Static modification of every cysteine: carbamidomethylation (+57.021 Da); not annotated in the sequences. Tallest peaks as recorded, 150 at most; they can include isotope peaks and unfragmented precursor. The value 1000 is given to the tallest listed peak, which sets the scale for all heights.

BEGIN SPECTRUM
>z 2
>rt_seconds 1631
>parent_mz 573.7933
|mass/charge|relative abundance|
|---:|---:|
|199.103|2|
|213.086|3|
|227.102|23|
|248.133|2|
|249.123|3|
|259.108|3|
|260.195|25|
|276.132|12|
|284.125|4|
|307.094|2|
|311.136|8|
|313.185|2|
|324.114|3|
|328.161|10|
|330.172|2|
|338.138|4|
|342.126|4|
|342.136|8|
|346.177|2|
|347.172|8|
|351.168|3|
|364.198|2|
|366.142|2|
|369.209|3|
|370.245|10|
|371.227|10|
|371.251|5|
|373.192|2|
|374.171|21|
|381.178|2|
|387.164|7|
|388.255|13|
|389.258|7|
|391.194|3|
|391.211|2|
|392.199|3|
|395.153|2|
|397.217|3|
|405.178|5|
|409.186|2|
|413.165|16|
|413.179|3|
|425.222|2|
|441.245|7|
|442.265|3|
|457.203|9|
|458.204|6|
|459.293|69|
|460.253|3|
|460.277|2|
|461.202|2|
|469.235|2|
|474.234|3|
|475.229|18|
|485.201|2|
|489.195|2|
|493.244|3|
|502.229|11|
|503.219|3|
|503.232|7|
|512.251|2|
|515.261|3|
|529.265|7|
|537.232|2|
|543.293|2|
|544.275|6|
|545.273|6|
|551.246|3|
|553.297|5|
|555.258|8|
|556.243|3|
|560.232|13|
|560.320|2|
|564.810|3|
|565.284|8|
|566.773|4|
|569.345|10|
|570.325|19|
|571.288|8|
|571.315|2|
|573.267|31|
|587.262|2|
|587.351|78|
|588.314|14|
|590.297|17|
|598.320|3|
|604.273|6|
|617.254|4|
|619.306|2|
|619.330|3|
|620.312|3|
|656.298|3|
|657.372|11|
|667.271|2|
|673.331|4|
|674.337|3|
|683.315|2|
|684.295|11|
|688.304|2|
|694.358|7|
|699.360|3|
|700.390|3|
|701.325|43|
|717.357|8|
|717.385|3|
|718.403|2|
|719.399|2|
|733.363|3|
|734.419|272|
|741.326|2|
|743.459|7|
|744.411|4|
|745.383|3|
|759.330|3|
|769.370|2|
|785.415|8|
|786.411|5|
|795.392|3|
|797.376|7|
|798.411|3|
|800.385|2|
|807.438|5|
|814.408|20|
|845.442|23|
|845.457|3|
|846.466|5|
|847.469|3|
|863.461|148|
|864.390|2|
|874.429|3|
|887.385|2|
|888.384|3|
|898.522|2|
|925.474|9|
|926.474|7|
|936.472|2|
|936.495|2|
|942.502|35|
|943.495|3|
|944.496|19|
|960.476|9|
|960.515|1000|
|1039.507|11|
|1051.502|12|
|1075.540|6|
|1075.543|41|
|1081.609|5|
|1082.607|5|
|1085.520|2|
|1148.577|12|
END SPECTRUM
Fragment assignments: 213.086 int DP | 227.102 int PE | 260.195 y2+ | 276.132 int FQ | 284.125 b3+ | 313.185 int AQL | 328.161 int QAQ | 347.172 int FQA | 370.245 y3-H2O+ | 371.227 y3-NH3+ | 371.251 y3-H2O+ isotope | 374.171 int PEF | 387.164 int EFQ-H2O | 388.255 y3+ | 389.258 y3+ isotope | 395.153 b4-H2O+ | 405.178 int EFQ | 413.165 b4+ | 441.245 int QAQL | 442.265 y4-NH3+ | 459.293 y4+ | 475.229 int FQAQ | 489.195 int DPEF | 502.229 int PEFQ | 503.232 int PEFQ isotope | 529.265 y9-H2O++ | 560.232 b5+ | 565.284 precursor-NH3++ | 570.325 y5-NH3+ | 573.267 int PEFQA | 587.351 y5+ | 701.325 int PEFQAQ | 717.385 y6-NH3+ | 734.419 y6+ | 741.326 b7-H2O+ | 759.330 b7+ | 845.457 y7-H2O+ | 863.461 y7+ | 887.385 b8+ | 942.502 y8-H2O+ | 960.515 y8+ | 1075.543 y9+
Ranking:
  ADPEFQAQLK, firm, 99%
PTMs: none
Chemical formula: C51H79N13O17
Theoretical neutral mass: 1145.5717 Da
Bonds covered: 8 of 9
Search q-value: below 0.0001
Taxon: Caulobacter vibrioides

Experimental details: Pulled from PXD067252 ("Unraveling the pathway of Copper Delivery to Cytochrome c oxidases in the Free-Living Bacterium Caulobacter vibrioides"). Source organism: Caulobacter vibrioides NA1000. Sample conditions: strain: NA1000; material: whole cells. The proteins were cleaved with trypsin. Data acquired on timsTOF Pro.